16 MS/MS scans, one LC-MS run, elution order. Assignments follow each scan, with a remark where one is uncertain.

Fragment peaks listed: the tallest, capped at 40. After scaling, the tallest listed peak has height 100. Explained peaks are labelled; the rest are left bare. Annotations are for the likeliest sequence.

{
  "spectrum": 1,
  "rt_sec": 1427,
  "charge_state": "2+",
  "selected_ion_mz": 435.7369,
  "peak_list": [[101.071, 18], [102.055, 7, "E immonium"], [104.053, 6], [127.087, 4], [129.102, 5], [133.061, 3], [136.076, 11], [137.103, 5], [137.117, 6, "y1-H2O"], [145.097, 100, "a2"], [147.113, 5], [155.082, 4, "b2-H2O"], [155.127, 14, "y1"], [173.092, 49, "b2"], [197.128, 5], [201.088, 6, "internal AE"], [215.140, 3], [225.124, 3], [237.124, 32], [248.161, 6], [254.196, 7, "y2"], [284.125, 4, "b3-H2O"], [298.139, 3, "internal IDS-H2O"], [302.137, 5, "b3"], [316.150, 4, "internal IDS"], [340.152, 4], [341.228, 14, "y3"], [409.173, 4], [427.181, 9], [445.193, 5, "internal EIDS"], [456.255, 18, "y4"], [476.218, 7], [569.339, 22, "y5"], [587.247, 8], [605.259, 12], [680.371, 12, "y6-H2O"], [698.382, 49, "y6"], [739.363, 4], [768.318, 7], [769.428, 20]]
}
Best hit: TAEIDSVK(+8)
Confidence: 99%
Error: +0.8 ppm
Intensity explained: 64%

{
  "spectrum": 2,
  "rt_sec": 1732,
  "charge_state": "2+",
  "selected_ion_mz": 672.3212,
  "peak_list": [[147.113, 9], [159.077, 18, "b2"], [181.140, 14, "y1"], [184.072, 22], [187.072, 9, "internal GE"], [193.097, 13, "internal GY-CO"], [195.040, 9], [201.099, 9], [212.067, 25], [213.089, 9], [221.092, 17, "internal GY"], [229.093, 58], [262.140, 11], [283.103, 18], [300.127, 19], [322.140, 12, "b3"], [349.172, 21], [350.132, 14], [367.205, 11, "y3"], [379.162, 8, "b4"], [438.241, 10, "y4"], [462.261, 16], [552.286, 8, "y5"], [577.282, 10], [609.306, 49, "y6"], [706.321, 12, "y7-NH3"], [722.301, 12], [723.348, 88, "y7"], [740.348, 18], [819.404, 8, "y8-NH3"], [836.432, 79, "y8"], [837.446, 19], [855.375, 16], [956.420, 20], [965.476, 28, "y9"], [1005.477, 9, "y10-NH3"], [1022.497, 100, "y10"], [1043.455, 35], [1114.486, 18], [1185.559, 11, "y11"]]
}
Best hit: TGYGELNGNAGER(+6)
Confidence: 99%
Error: +5.2 ppm
Intensity explained: 57%

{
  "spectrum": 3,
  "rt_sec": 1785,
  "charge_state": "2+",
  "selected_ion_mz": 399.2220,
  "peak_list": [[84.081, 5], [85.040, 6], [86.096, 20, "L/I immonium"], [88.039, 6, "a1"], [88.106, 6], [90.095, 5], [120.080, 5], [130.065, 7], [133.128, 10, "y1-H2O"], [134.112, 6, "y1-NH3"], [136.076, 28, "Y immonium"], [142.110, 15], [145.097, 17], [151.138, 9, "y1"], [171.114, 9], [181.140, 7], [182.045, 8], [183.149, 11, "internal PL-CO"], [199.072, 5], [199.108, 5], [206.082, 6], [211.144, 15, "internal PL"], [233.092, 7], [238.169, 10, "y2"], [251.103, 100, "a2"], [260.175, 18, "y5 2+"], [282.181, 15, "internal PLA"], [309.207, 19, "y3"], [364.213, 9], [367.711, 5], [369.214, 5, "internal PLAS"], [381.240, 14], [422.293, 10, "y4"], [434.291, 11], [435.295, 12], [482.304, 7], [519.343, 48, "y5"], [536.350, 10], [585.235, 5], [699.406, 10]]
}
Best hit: DYPLASK(+4)
Confidence: 99%
Error: +3.2 ppm
Intensity explained: 63%

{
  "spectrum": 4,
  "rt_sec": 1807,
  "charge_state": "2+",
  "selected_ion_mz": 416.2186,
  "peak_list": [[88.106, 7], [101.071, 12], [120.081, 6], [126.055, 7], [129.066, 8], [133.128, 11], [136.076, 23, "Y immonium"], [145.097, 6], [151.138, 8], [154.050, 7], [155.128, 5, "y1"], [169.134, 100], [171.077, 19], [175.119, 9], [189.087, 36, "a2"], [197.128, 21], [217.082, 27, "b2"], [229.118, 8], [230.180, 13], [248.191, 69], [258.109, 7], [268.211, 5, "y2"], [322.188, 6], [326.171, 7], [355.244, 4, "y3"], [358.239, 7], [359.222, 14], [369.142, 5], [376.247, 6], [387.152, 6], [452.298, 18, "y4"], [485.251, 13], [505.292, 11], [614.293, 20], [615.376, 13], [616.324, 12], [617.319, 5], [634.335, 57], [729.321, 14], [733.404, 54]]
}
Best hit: SEYPSIK(+8)
Confidence: 75%

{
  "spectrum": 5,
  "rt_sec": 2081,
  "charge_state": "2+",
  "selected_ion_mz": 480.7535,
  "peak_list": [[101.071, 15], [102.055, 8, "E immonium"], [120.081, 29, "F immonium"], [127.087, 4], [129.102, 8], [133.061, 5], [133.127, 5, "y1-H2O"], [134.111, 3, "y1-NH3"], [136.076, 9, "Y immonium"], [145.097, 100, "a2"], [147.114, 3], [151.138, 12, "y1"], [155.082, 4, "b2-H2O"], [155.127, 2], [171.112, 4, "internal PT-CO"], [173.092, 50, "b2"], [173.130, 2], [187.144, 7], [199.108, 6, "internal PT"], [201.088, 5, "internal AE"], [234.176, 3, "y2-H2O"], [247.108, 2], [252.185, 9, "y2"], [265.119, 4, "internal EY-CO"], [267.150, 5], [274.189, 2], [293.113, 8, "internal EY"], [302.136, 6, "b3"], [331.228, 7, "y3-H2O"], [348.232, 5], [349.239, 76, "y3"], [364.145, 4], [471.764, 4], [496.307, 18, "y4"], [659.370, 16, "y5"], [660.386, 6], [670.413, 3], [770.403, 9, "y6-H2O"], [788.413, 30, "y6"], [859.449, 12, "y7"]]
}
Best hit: TAEYFPTK(+4)
Confidence: 99%
Error: +2.3 ppm
Intensity explained: 84%

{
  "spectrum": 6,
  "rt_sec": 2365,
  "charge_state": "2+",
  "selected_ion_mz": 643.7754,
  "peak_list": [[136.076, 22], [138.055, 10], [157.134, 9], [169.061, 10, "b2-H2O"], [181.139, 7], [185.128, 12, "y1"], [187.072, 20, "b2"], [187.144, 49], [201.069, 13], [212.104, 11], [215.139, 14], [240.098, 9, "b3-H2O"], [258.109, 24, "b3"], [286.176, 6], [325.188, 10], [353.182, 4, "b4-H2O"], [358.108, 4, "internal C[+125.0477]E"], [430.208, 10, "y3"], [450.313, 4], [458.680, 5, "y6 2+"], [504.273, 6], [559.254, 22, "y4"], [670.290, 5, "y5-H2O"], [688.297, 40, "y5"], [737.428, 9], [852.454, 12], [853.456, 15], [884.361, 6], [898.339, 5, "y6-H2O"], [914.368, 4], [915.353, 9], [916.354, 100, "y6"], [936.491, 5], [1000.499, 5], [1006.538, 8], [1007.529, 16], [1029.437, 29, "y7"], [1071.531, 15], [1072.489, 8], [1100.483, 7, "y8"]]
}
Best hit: EGALC[+125.0477]EENMR[+10.0083]
Confidence: 90%

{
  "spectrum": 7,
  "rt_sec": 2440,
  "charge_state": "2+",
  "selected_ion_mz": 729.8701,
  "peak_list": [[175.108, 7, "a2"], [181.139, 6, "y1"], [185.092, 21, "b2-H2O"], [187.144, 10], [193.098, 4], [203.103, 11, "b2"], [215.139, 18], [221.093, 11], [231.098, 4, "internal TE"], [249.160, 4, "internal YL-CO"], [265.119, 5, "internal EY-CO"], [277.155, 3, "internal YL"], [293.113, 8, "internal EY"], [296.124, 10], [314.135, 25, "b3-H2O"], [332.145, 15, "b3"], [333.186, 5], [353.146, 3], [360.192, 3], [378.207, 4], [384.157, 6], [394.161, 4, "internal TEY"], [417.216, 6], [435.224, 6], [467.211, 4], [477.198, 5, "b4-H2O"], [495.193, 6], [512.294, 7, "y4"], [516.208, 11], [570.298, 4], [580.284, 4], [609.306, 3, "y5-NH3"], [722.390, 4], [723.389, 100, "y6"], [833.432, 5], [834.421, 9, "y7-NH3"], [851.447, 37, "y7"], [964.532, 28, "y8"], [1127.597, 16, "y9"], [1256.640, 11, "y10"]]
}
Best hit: TTEYLQPNPAYR(+6)
Confidence: 99%
Error: +0.7 ppm
Intensity explained: 73%

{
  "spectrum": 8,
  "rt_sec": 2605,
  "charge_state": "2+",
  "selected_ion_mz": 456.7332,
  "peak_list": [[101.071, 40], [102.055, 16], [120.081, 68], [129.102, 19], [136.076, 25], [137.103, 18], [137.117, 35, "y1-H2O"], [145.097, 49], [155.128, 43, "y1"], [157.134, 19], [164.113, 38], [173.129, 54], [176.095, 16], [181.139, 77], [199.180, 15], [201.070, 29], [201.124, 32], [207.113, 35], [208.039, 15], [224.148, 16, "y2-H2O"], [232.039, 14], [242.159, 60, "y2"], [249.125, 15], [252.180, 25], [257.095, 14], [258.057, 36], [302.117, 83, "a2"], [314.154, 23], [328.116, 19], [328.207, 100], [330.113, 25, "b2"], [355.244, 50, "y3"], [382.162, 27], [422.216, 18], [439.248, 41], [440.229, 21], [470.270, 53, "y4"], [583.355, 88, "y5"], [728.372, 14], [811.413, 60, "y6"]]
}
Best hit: TC[+125.0477]LDLSK[+8.0142]
Confidence: 90%

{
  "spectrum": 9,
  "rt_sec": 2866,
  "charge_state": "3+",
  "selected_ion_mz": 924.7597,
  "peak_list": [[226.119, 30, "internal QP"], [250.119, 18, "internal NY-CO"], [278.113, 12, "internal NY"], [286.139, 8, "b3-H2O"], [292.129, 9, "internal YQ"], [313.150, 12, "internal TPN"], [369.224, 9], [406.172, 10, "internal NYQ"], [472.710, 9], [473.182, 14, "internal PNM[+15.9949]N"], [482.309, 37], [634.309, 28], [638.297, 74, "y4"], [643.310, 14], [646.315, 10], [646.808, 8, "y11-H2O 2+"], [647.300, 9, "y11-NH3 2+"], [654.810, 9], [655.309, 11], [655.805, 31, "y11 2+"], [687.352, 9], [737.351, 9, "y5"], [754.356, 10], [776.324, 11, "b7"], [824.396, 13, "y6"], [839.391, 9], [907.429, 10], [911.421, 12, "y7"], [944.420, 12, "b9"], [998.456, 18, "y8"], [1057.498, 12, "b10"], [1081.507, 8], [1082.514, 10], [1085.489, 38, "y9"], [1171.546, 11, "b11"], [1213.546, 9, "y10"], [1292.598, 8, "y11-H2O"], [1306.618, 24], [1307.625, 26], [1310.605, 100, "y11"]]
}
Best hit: TTTPNM[+15.9949]NPAINYQPQSSSSVPC[+125.0477]QR[+10.0083]
Confidence: 90%

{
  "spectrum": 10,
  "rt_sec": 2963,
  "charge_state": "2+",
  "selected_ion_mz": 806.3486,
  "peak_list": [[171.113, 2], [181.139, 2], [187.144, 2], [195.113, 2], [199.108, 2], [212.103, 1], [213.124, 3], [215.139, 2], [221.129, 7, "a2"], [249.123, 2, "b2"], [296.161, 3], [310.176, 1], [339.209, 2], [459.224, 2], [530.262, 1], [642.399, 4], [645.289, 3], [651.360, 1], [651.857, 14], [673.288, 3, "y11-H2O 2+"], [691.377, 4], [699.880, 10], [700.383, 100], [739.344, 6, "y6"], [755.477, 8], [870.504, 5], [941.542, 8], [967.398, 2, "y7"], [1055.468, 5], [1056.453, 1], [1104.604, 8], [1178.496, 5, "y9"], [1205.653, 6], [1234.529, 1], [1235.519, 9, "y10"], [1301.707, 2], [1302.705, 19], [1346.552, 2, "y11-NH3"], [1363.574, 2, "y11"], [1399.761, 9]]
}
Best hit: TFQGPNC[+125.0477]PATC[+125.0477]GR[+10.0083]
Confidence: 85%

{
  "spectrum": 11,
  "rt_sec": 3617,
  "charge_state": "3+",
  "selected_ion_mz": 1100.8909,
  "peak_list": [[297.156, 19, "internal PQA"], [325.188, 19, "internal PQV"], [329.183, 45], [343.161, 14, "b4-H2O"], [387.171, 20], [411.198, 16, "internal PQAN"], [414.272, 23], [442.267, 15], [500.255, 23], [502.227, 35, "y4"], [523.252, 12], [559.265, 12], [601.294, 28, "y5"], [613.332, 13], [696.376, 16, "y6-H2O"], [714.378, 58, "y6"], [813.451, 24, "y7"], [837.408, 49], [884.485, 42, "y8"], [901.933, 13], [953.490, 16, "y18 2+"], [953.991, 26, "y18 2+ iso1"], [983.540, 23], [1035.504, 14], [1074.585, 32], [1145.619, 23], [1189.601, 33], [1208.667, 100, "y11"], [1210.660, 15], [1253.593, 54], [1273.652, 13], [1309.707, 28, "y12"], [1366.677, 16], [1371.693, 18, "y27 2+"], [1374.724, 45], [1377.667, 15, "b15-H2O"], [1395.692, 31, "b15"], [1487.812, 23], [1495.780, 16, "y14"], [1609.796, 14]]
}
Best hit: TASTPTPPQTGGGLEPQANGETPQVAVIVRPDD
Confidence: 90%
Error: +7.2 ppm
Intensity explained: 50%
Termini: one end was not made by the enzyme

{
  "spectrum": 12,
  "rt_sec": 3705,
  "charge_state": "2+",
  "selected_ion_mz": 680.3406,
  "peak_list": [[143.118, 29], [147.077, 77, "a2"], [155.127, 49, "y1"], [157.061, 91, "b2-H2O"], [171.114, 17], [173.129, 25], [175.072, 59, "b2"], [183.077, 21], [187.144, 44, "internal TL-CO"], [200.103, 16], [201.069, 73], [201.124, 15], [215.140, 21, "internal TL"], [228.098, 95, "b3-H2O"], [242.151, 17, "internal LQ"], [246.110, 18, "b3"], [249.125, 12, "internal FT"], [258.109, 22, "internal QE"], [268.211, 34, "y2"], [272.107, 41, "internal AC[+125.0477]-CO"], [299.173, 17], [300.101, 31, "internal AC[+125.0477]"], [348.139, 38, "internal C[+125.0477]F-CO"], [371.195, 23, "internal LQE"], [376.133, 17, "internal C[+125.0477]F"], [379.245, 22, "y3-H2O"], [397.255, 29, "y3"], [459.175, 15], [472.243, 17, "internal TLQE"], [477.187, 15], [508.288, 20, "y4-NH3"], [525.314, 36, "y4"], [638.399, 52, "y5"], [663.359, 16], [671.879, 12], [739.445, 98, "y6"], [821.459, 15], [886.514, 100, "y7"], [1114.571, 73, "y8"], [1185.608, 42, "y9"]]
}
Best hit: SSAC[+125.0477]FTLQELK[+8.0142]
Confidence: 90%

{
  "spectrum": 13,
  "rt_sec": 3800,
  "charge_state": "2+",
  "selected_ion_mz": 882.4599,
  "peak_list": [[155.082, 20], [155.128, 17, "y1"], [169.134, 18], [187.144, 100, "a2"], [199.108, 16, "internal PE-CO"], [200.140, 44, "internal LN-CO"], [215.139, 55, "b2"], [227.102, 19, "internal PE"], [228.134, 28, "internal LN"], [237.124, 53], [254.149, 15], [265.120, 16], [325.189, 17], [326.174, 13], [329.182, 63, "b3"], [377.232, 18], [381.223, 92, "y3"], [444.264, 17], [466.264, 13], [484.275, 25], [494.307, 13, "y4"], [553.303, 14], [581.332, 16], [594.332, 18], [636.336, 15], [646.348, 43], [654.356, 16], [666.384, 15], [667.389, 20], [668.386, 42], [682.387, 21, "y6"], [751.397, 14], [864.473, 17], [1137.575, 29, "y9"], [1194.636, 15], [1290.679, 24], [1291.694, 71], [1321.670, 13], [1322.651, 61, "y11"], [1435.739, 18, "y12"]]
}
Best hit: TLNLGQNC[+125.0477]ITSLPEK[+8.0142]
Confidence: 90%

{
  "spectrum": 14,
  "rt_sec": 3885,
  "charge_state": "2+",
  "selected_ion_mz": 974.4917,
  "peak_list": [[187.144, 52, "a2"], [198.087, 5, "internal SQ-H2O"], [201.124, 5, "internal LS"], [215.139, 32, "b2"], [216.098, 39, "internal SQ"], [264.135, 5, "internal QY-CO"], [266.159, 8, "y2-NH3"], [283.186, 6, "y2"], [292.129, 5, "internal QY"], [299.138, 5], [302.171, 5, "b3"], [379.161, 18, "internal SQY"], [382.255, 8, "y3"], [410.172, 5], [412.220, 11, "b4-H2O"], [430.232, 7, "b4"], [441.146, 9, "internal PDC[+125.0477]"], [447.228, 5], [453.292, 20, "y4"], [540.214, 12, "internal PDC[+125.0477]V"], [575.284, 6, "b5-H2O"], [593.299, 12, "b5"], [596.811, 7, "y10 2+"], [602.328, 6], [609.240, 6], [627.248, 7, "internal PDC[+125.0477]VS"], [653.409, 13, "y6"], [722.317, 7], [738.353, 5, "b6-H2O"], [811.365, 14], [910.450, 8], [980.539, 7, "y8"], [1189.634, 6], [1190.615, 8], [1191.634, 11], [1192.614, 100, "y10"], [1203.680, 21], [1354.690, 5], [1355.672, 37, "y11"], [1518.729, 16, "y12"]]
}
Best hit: TLSQYYPDC[+125.0477]VSIAVQK[+8.0142]
Confidence: 90%

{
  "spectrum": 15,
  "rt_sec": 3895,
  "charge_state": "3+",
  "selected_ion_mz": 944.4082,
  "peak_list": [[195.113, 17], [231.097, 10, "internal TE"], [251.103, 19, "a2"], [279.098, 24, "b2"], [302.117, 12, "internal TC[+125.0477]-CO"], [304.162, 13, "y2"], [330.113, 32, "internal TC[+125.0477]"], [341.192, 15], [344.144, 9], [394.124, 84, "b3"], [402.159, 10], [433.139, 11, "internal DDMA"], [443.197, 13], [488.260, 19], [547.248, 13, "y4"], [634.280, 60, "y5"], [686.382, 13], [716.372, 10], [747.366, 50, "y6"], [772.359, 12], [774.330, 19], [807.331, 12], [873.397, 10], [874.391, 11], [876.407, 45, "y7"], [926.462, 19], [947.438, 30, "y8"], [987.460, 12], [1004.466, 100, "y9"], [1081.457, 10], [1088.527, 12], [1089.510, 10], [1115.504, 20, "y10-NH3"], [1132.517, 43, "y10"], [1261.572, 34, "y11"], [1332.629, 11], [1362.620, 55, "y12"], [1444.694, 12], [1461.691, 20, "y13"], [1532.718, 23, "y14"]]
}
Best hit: YDDMATC[+125.0477]MK[+114.0429]AVTEQGAELSNEER via the M+1 peak
Confidence: 90%

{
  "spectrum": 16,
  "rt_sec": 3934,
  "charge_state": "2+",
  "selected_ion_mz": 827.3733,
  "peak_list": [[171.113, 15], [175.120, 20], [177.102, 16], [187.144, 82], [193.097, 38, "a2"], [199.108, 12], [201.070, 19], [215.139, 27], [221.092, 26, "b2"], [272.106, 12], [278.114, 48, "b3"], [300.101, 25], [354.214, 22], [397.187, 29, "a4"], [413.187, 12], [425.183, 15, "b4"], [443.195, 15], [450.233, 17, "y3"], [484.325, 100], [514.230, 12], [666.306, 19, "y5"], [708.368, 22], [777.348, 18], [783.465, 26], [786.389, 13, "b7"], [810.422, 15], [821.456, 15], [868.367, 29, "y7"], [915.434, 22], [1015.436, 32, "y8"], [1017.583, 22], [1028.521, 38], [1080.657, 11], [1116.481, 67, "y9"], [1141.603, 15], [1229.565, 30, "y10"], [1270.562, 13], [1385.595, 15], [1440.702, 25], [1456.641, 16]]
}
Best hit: GYGFITFSDSEC[+125.0477]AK[+4.0251]
Confidence: 90%

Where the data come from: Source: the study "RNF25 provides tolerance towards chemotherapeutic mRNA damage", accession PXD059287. This one is from Homo sapiens. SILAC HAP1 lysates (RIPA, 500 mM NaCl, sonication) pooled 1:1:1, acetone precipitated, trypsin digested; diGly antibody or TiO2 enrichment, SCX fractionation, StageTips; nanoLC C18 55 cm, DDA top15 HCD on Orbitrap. Recorded for this sample: strain: HAP1; material: cells; dose: 5 µM; time: 4 hours; extract: diGly (ubiquitin remnant) peptide enrichment. The protease used was trypsin. The measurements used Q Exactive Plus as the mass spectrometer and HCD for fragmentation.